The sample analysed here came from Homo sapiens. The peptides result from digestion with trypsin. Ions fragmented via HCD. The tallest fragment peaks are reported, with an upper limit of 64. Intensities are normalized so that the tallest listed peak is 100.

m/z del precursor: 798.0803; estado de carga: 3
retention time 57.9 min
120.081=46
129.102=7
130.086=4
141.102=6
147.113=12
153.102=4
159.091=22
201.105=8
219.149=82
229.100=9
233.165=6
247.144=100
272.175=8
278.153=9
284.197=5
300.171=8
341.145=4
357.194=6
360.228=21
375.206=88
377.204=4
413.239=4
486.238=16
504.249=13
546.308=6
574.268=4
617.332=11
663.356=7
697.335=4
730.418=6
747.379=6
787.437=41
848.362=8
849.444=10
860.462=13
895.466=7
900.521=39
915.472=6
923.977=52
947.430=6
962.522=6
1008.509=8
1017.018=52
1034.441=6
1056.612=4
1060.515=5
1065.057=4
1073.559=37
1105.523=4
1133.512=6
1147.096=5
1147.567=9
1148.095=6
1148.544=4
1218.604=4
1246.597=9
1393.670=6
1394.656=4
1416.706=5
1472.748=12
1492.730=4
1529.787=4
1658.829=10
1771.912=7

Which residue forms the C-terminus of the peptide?
K = lysine.

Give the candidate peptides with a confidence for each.
VFLWGSFRDNNGVIGLLEPMK [probable, 90%]

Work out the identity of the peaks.
- y1 +K, 147.113
- y2 +M, 278.153
- y3 +P, 375.206
- y4 +E, 504.249
- y5 +L, 617.332
- y6 +L, 730.418
- y7 +G, 787.437
- y8 +I, 900.521
- y10 +GV, 1056.612
- y16++, 895.466
- y17++ +G, 923.977
- y18++ +W, 1017.018
- y19++ +L, 1073.559
- y20++ +F, 1147.096
- b2 +VF, 247.144
- b3 +L, 360.228
- b4 +W, 546.308
- b12, 1393.670
- b12++, 697.335
- b13 +V, 1492.730
- y1-H2O, 129.102
- y1-NH3, 130.086
- y3-H2O, 357.194
- y4-H2O, 486.238
- y16-H2O, 1771.912
- y17-NH3++, 915.472
- y18-NH3++, 1008.509
- a2, 219.149
- int(PM-CO), 201.105
- int(PM), 229.100
- int(LW-CO), 272.175
- int(IGL), 284.197
- int(LW), 300.171
- int(GLLE), 413.239
- immonium F, 120.081
- immonium W, 159.091

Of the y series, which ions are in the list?
y1, y2, y3, y4, y5, y6, y7, y8, y10, y16, y17, y18, y19 and y20.

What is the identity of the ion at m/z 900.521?
The peak at m/z 900.521 belongs to y8, i.e. the last 8 residues (IGLLEPMK), charge 1+.